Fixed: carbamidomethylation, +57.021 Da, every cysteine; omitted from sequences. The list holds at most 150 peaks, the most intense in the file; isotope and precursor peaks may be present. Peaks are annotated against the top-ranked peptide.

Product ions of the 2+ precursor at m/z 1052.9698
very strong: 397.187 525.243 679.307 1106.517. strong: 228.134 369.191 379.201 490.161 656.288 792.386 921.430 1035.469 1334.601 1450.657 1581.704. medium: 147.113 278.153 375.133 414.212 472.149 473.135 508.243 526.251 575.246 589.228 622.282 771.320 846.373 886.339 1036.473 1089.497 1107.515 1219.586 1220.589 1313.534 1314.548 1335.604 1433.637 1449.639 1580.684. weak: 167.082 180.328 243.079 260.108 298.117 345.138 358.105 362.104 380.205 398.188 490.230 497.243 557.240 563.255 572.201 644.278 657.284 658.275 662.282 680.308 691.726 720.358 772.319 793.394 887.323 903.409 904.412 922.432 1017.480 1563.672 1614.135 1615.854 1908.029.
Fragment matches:
y1 +K	147.113
y2 +M	278.153
y3 +T	379.201
y4 +E	508.243
y5 +N	622.282
y6 +G	679.307
y7 +L	792.386
y8 +E	921.430
y9 +N	1035.469
y10 +A	1106.517
y11 +I	1219.586
y12 +D	1334.601
y13 +D	1449.639
y14 +M	1580.684
b2 +[Gln->pyro-Glu]-QW	298.117
b3 +V	397.187
b4 +Q	525.243
b5 +M	656.288
b6 +D	771.320
b7 +D	886.339
b11	1313.534
y4-H2O	490.230
y6-NH3	662.282
y8-H2O	903.409
y9-H2O	1017.480
y10-NH3	1089.497
y14-NH3	1563.672
y15-NH3²⁺	846.373
a3	369.191
internal VQ	228.134
internal QM	260.108
internal NET	345.138
internal QMD	375.133
internal WVQ	414.212
internal QMDD	490.161
y3 iso1	380.205
b3 iso1	398.188
b4 iso1	526.251
y6 iso1	680.308
b6 iso1	772.319
y7 iso1	793.394
y8-H2O iso1	904.412
y8 iso1	922.432
y9 iso1	1036.473
y10 iso1	1107.515
y11 iso1	1220.589
b11 iso1	1314.548
y12 iso1	1335.604
Top candidate: [Gln->pyro-Glu]-QWVQMDDIANELGNETMK [0.99]
Modified residues: cyclisation to pyroglutamate on the N-terminus | Formula: C89H137N23O32S2 | Matched intensity: 84% | Bonds covered: 16 of 17 | Protein match: Sulfite reductase [NADPH] subunit beta (SMACR_07163, A0A8S8ZTY8) | Species: Sordaria macrospora | Order taken from the database: Q1-W2

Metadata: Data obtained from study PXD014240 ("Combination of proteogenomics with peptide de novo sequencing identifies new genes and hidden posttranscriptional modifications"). Source organism: Sordaria macrospora. Conditions of this sample: strain: R19027 (wild type); genotype: wild type; genome: PRJNA391581; material: mycelium; time: 7 days; medium: BMM liquid medium; method: trypsin digestion, pH 8. The sample was digested using trypsin.